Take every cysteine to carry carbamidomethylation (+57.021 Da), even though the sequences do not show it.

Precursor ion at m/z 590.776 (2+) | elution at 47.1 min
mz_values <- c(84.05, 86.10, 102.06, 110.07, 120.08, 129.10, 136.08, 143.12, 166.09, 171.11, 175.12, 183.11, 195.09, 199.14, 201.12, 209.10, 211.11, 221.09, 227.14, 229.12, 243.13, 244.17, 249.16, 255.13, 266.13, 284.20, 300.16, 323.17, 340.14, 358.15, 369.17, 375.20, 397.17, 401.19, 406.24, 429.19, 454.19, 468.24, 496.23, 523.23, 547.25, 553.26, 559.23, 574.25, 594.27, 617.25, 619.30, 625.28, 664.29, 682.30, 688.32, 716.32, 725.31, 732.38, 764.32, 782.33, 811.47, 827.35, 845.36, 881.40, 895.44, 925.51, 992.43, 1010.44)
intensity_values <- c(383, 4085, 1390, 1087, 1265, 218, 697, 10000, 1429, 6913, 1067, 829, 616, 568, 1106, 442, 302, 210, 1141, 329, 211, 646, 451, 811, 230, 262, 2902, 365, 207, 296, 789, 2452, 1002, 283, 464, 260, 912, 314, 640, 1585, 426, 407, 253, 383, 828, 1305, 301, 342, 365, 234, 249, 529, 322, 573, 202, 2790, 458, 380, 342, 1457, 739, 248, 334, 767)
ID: GLEVGMAHGYF
Confidence: very high
PTMs: none | Formula: C54H77N13O15S | Calculated monoisotopic mass: 1179.5383 Da | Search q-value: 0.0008 | Taxon: Synechocystis sp. | Precursor neutral mass: 1179.537 Da | Termini: one end was not made by the enzyme
Fragment assignments:
y1 166.09
y4 523.23
y5 594.27
y6 725.31
y7 782.33
y8 881.40
y9 1010.44
b2 171.11
b3 300.16
y9-H2O 992.43
y10-H2O++ 553.26
a2 143.12
internal-HG 195.09
internal-EV-CO 201.12
internal-AH 209.10
internal-EV-H2O 211.11
internal-GY 221.09
internal-EV 229.12
internal-LE 243.13
internal-AHG 266.13
internal-MAH 340.14
internal-HGY 358.15
internal-GMAH 397.17
internal-AHGY 429.19
E-H2O immonium 84.05
L/I immonium 86.10
E immonium 102.06
H immonium 110.07
F immonium 120.08
Y immonium 136.08

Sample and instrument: The sample comes from Synechocystis sp. PCC 6803 substr. GT-I. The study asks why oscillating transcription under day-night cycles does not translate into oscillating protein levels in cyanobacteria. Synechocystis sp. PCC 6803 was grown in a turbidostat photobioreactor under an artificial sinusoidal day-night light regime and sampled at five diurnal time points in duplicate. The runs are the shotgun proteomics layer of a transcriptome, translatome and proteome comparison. Recorded for this sample: strain: PCC 6803 substrain GT-I; material: cells; medium: BG-11; setting: turbidostat photobioreactor, artificial day-night light regime, 7% CO2. Peptides were generated by digestion with trypsin. Note that the data were acquired on Q Exactive HF with HCD fragmentation.